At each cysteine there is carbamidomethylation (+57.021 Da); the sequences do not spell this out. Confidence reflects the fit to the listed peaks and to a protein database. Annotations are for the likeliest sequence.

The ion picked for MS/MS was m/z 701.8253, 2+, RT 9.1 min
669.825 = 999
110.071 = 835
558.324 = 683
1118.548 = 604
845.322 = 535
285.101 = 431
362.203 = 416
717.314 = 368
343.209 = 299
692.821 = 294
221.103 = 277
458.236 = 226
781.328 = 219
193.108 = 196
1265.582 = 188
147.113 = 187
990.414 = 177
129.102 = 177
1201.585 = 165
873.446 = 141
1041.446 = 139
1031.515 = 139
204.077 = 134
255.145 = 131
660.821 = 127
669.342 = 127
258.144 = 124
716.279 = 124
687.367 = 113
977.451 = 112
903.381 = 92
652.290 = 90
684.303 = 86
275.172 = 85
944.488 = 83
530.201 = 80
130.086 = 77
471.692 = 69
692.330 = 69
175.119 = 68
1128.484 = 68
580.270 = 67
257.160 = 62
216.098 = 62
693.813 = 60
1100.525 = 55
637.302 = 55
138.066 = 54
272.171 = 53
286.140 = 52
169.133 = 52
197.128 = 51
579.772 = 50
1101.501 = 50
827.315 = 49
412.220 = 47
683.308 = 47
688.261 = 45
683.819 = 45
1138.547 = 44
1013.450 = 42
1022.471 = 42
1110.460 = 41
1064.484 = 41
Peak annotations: 147.113 = y1 +K, 275.172 = y2 +Q, 362.203 = y3 +S, 558.324 = y5 +PV, 687.367 = y6 +E, 873.446 = y7 +W, 944.488 = y8 +A, 1031.515 = y9 +S, 1118.548 = y10 +S, 1265.582 = y11 +M[+15.9949], 285.101 = b2 +HM[+15.9949], 530.201 = b5 +SSA, 716.279 = b6 +W, 845.322 = b7 +E, 471.692 = b8++ +P, 1041.446 = b9 +V, 1128.484 = b10 +S, 129.102 = y1-H2O, 130.086 = y1-NH3, 257.160 = y2-H2O, 258.144 = y2-NH3, 1201.585 = y11-CH4SO, 221.103 = b2-CH4SO, 781.328 = b7-CH4SO, 827.315 = b7-H2O, 977.451 = b9-CH4SO, 1064.484 = b10-CH4SO, 1110.460 = b10-H2O, 1013.450 = a9, 669.825 = precursor-CH4SO++, 692.821 = precursor-H2O++, 169.133 = int PV-CO, 197.128 = int PV, 216.098 = int SQ, 412.220 = int PVSQ, 110.071 = H immonium
First choice: HM[+15.9949]SSAWEPVSQK - confident
Theoretical neutral mass: 1401.6347 Da
Error: +1.0 ppm
Explained intensity: 73%
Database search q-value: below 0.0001
From protein: Uncharacterized protein (F2P81_016557, A0A2U9AX55)
Residues: 107-118
Another precursor seems to contribute: DGLESGEPGTDDGR (2+), giving 175.119 = y1, 286.140 = b3, 717.314 = y7, 903.381 = y9, 990.414 = y10

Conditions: The specimen is from Scophthalmus maximus. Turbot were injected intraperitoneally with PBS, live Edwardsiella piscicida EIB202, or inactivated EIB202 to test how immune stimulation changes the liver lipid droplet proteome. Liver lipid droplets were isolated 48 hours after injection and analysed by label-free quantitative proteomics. Liver homogenised in sucrose buffer, lipid droplets purified by ultracentrifugation and washing, proteins extracted; 4D label-free LC-MS/MS on Q Exactive HF. Conditions of this sample: material: liver lipid droplets; time: 48 hours post-injection; treatment: PBS injection (control). Protein cleavage by trypsin. The spectra come from Q Exactive HF, and fragmentation was by HCD.